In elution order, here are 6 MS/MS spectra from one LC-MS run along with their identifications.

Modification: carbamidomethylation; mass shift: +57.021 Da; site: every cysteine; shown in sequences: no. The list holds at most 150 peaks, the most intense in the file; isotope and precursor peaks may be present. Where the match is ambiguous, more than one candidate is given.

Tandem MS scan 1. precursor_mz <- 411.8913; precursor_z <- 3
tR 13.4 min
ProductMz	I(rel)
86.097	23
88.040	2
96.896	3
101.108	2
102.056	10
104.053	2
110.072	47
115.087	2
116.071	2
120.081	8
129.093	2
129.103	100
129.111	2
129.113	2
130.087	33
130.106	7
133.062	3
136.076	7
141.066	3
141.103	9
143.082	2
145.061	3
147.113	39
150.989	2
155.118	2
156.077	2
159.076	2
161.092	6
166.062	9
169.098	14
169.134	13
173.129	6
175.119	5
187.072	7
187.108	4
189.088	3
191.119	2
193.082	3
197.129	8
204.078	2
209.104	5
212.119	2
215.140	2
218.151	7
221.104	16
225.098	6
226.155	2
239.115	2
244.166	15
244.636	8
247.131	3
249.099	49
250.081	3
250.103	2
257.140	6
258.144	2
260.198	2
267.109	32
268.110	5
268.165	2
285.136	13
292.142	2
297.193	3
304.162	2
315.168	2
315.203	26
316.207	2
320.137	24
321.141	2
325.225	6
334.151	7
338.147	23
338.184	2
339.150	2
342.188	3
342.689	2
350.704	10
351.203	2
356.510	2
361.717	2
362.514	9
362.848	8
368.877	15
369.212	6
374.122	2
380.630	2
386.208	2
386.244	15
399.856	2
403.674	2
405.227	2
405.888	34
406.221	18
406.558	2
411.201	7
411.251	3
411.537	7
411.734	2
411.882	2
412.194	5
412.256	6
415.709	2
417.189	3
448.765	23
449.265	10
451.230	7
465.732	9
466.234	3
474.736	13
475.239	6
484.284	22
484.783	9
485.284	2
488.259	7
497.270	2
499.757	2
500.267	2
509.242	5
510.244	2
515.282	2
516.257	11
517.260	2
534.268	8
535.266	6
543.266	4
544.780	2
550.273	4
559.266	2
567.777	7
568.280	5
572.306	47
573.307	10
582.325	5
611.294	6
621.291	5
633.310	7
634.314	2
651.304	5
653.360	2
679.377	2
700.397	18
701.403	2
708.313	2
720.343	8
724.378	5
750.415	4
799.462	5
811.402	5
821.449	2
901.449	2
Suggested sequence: Q[+0.9840]HAPVKGEAPAK
Confidence: confident, 99%
PTMs: deamidation on Q1
Chemical formula: C54H88N16O17
Precursor mass error: +0.6 ppm
Protein's organism: Mus musculus
Order not fixed by the main ion series: none
Ion assignments: y1 (147.113); y2 (218.151); y3 (315.203); y4 (386.244); y5 (515.282); y6 (572.306); y7 (700.397); y7(2+) (350.704); y8 (799.462); y9(2+) (448.765); y10(2+) (484.284); y11(3+) (368.877); b2 (267.109); b3 (338.147); b5 (534.268); y1-H2O (129.103); y1-NH3 (130.087); y3-H2O (297.193); y5-H2O (497.270); y7-NH3(2+) (342.188); b2-H2O (249.099); b2-NH3 (250.081); b3-H2O (320.137); b4-H2O (417.189); b5-H2O (516.257); b8-H2O(2+) (415.709); b9-H2O (901.449); b9-H2O(2+) (451.230); b10-H2O(2+) (499.757); a1 (102.056); a2 (239.115); parent-H2O(3+) (405.888); internal AP-CO (141.103); internal GE-CO (159.076); internal AP (169.098); internal PV-CO (169.134); internal GE (187.072); internal PV (197.129); internal HA (209.104); internal APV (268.165); internal KGE (315.168); internal PVK (325.225); internal HAPV (405.227); internal PVKGEA (582.325); immonium K (101.108); immonium H (110.072); b2-H2O iso1 (250.103); b2 iso1 (268.110); y3 iso1 (316.207); b3-H2O iso1 (321.141); b3 iso1 (339.150); y7-NH3(2+) iso1 (342.689); y7(2+) iso1 (351.203); y11(3+) iso1 (369.212); parent-H2O(3+) iso1 (406.221); parent-H2O(3+) iso2 (406.558); y9(2+) iso1 (449.265); y10(2+) iso1 (484.783); y10(2+) iso2 (485.284); b5-H2O iso1 (517.260); b5 iso1 (535.266); y6 iso1 (573.307); y7 iso1 (701.403)

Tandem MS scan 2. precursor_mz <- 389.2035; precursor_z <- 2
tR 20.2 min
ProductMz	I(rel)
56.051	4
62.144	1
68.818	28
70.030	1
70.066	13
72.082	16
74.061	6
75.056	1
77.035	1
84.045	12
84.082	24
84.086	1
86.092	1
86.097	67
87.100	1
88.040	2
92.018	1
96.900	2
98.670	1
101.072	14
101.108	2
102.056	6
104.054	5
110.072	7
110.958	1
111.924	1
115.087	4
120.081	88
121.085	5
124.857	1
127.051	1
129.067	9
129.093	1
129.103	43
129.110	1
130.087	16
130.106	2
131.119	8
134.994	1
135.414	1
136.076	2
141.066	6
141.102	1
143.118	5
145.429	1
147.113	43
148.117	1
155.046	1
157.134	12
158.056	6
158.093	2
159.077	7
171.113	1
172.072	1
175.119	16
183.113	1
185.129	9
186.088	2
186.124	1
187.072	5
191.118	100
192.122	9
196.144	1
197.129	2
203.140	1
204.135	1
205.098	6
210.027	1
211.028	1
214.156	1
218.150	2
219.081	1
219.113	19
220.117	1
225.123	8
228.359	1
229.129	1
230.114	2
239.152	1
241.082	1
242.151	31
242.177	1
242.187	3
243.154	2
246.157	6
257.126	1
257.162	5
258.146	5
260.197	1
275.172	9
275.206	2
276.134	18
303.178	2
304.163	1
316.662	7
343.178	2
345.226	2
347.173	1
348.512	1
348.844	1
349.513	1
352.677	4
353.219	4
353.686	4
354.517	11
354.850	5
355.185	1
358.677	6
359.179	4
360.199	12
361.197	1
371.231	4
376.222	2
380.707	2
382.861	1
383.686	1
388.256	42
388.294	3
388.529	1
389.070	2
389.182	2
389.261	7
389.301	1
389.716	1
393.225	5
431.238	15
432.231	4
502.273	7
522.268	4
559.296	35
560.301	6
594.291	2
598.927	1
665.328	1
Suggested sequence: AFGAAGQR
Confidence: confident, 99%
PTMs: none
Chemical formula: C33H52N12O10
Precursor mass error: -0.6 ppm
Protein's organism: Mus musculus
Order not fixed by the main ion series: none
Ion assignments: y1 (175.119); y2 (303.178); y3 (360.199); y4 (431.238); y5 (502.273); y6 (559.296); y7(2+) (353.686); b2 (219.113); b3 (276.134); b4 (347.173); y1-NH3 (158.093); y3-NH3 (343.178); a2 (191.118); internal AGQ (257.126); immonium Q-NH3 (84.045); immonium Q (101.072); immonium F (120.081); immonium F iso1 (121.085); a2 iso1 (192.122); b2 iso1 (220.117); y6 iso1 (560.301)

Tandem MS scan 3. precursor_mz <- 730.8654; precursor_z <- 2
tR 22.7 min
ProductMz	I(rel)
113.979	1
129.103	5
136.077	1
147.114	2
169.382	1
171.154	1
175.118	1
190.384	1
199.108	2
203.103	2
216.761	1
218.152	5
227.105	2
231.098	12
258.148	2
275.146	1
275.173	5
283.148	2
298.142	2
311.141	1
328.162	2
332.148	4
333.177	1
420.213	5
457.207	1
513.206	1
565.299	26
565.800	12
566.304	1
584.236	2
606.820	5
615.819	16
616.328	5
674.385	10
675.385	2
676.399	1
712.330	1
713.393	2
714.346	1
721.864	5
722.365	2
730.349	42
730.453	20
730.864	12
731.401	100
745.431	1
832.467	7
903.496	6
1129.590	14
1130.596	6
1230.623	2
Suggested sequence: TETPEASAPGTSGKK
Confidence: confident, 99%
PTMs: none
Chemical formula: C60H101N17O25
Precursor mass error: +0.5 ppm
Protein's organism: Mus musculus
Order not fixed by the main ion series: T1-E2, P4-E5, P9-K14
Ion assignments: y1 (147.114); y7 (674.385); y8 (745.431); y9 (832.467); y10 (903.496); y12 (1129.590); y12(2+) (565.299); y13 (1230.623); y13(2+) (615.819); b2 (231.098); b3 (332.148); y1-H2O (129.103); y13-H2O(2+) (606.820); a2 (203.103); parent-H2O(2+) (721.864); parent(2+) (730.864); internal TP (199.108); internal PE (227.105); internal PEA (298.142); y12(2+) iso1 (565.800); y12(2+) iso2 (566.304); y7 iso1 (675.385); parent-H2O(2+) iso1 (722.365); y12 iso1 (1130.596)

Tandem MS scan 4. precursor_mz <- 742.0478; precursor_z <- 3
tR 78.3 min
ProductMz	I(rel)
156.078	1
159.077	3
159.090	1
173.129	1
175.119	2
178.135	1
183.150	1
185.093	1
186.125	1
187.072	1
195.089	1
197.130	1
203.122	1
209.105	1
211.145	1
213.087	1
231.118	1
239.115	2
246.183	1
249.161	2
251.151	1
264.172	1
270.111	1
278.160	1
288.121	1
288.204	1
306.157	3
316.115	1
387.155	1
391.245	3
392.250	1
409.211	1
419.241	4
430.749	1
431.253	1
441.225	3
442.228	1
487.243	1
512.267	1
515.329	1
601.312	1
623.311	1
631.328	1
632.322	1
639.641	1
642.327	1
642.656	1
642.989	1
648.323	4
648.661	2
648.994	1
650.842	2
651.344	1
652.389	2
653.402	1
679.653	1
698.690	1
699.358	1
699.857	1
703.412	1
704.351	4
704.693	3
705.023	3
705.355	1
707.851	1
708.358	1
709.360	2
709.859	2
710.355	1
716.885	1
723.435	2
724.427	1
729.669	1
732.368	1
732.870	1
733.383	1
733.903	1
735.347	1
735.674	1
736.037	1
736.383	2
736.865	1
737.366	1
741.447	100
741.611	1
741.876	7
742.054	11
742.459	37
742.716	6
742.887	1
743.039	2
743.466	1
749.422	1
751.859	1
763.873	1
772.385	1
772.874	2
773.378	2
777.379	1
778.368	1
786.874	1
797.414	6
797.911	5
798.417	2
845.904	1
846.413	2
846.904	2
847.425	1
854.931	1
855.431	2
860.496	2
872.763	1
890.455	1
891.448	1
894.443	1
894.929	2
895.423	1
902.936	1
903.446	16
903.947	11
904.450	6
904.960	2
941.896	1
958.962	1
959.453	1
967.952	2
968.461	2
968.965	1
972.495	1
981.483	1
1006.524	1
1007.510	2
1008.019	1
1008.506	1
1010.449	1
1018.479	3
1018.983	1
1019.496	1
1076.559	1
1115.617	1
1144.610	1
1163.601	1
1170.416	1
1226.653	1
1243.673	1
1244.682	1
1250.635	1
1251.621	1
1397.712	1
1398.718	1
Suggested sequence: IPAHPDPVFSSSEHAHQVLR
Confidence: confident, 99%
PTMs: none
Chemical formula: C99H150N30O29
Precursor mass error: +1.4 ppm
Protein's organism: Mus musculus
Order not fixed by the main ion series: I1-P2, P7-V8, S12-E13, Q17-V18
Ion assignments: y1 (175.119); y2 (288.204); y4 (515.329); y5 (652.389); y6 (723.435); y7 (860.496); y7(2+) (430.749); y9 (1076.559); y10 (1163.601); y11 (1250.635); y12 (1397.712); y12(2+) (699.358); y14(2+) (797.414); y15(2+) (854.931); y16(2+) (903.446); y17(3+) (648.323); y18(2+) (1007.510); b2 (211.145); b4 (419.241); b6 (631.328); b15(2+) (786.874); y8-NH3 (972.495); y16-H2O(2+) (894.443); y16-NH3(2+) (894.929); b3-H2O (264.172); b16-H2O(2+) (846.413); a2 (183.150); a4 (391.245); parent-H2O(3+) (736.037); parent-NH3(3+) (736.383); parent(3+) (742.054); internal PD-CO (185.093); internal PV (197.130); internal AH (209.105); internal PD (213.087); internal PAH (306.157); internal PDPV (409.211); a4 iso1 (392.250); y7(2+) iso1 (431.253); y17(3+) iso1 (648.661); y17(3+) iso2 (648.994); y12(2+) iso1 (699.857); y14(2+) iso1 (797.911); y14(2+) iso2 (798.417); y15(2+) iso1 (855.431); y16-NH3(2+) iso1 (895.423); y16(2+) iso1 (903.947); y16(2+) iso2 (904.450); y18(2+) iso1 (1008.019); y12 iso1 (1398.718)

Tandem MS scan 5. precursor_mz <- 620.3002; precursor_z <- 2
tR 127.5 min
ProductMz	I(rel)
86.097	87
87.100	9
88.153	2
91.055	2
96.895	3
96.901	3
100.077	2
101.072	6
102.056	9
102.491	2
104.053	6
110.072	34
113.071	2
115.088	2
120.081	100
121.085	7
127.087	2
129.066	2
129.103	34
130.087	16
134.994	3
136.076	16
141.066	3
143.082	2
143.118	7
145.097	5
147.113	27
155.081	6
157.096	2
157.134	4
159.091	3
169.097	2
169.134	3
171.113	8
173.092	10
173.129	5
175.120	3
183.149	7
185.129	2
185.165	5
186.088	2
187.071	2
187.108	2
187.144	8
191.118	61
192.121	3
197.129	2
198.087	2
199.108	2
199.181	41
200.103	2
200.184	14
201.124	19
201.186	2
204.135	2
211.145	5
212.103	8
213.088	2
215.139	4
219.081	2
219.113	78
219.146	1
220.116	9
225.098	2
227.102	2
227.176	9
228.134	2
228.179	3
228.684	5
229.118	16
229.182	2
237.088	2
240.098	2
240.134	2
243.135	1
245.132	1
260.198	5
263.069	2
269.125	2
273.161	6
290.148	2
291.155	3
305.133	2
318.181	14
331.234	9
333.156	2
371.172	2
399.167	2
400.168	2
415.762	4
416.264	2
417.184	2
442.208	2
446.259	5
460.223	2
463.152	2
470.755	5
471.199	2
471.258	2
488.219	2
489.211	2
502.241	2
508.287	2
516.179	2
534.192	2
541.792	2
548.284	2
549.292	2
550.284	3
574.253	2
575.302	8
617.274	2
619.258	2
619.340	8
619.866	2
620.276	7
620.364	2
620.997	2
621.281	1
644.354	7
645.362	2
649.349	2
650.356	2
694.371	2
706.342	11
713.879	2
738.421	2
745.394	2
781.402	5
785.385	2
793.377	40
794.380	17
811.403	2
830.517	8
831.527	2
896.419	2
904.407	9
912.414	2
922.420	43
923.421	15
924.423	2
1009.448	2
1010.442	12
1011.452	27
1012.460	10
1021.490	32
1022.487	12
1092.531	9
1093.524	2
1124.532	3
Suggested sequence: FAVESMEDALK
Confidence: confident, 99%
PTMs: none
Chemical formula: C54H86N12O19S
Precursor mass error: +0.4 ppm
Protein's organism: Mus musculus
Order not fixed by the main ion series: none
Ion assignments: y1 (147.113); y2 (260.198); y3 (331.234); y4 (446.259); y5 (575.302); y6 (706.342); y7 (793.377); y8 (922.420); y9 (1021.490); y10 (1092.531); b2 (219.113); b3 (318.181); y1-H2O (129.103); y1-NH3 (130.087); y8-H2O (904.407); y9-H2O(2+) (502.241); a2 (191.118); internal AV-CO (143.118); internal AL-CO (157.134); internal AV (171.113); internal AL (185.129); internal DA (187.071); internal VE-CO (201.124); internal SM (219.081); internal VE (229.118); internal SMED (463.152); immonium L/I (86.097); immonium E (102.056); immonium M (104.053); immonium F (120.081); immonium L/I iso1 (87.100); immonium F iso1 (121.085); a2 iso1 (192.121); b2 iso1 (220.116); y7 iso1 (794.380); y8 iso1 (923.421); y8 iso2 (924.423); y9 iso1 (1022.487)

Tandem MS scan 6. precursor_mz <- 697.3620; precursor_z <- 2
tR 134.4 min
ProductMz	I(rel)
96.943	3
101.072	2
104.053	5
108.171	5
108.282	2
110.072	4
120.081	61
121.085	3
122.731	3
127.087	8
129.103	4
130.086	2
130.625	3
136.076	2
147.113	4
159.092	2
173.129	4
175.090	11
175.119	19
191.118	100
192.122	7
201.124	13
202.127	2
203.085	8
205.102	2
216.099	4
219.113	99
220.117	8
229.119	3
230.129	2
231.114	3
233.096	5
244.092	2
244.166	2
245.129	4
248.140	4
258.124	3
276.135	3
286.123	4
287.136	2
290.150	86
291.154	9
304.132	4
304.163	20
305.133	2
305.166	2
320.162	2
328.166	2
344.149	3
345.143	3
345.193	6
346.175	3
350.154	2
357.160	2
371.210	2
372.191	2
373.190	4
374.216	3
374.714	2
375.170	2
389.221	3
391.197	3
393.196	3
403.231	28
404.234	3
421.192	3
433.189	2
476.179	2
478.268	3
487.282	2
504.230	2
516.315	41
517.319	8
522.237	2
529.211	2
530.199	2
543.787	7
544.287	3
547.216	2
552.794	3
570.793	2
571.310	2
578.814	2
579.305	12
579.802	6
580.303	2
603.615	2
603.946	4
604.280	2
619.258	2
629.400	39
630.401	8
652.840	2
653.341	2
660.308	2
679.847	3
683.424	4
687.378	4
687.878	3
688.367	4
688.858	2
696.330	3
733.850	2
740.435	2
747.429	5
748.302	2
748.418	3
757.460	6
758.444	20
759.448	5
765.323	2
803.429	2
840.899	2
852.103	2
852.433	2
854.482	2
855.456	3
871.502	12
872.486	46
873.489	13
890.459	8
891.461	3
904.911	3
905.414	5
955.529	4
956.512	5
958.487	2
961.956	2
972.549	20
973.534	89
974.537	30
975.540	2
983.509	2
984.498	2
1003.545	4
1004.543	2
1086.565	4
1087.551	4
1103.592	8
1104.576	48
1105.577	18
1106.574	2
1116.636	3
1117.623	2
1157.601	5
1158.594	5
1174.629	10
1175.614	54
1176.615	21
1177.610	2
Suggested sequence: AFAMTNQ[+0.9840]ILVER
Confidence: fairly confident, 90%
Alternative assignments: AFAMTN[+0.9840]QILVER, doubtful, 10%
The doubt is over which residue is modified.
PTMs: deamidation on Q7
Chemical formula: C61H100N16O19S
Precursor mass error: +1.7 ppm
Protein's organism: Mus musculus
Order not fixed by the main ion series: A1-F2
Ion assignments (top candidate): y1 (175.119); y2 (304.163); y3 (403.231); y4 (516.315); y5 (629.400); y6 (758.444); y7 (872.486); y8 (973.534); y9 (1104.576); y9(2+) (552.794); y10 (1175.614); b2 (219.113); b3 (290.150); b4 (421.192); b5 (522.237); b7 (765.323); y2-NH3 (287.136); y6-H2O (740.435); y6-NH3(2+) (371.210); y7-H2O (854.482); y7-NH3 (855.456); y8-H2O (955.529); y8-NH3 (956.512); y8-H2O(2+) (478.268); y9-H2O (1086.565); y9-NH3 (1087.551); y9-H2O(2+) (543.787); y10-H2O (1157.601); y10-H2O(2+) (579.305); y11-H2O(2+) (652.840); b5-H2O (504.230); b6-NH3 (619.258); b7-NH3 (748.302); a2 (191.118); a4 (393.196); internal AM-CO (175.090); internal VE-CO (201.124); internal AM (203.085); internal MT-CO (205.102); internal TN (216.099); internal VE (229.119); internal MT (233.096); internal NQ[+0.9840] (244.092); internal AMT-H2O (286.123); internal AMT (304.132); internal TNQ[+0.9840] (345.143); internal FAM (350.154); internal MTNQ[+0.9840] (476.179); immonium M (104.053); immonium F (120.081); immonium F iso1 (121.085); a2 iso1 (192.122); internal VE-CO iso1 (202.127); b2 iso1 (220.117); b3 iso1 (291.154); internal AMT iso1 (305.133); y2 iso1 (305.166); y3 iso1 (404.234); y4 iso1 (517.319); y9-H2O(2+) iso1 (544.287); y10-H2O(2+) iso1 (579.802); y10-H2O(2+) iso2 (580.303); y5 iso1 (630.401); y11-H2O(2+) iso1 (653.341); y6 iso1 (759.448); y7 iso1 (873.489); y8 iso1 (974.537); y8 iso2 (975.540); y9 iso1 (1105.577); y9 iso2 (1106.574); y10 iso1 (1176.615); y10 iso2 (1177.610)

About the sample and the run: Sample species: Mus musculus. Experimental condition: material: primary hepatocytes; genotype: liver-specific Cluh knockout. enzyme=trypsin. Instrument = Q Exactive; fragmentation = HCD.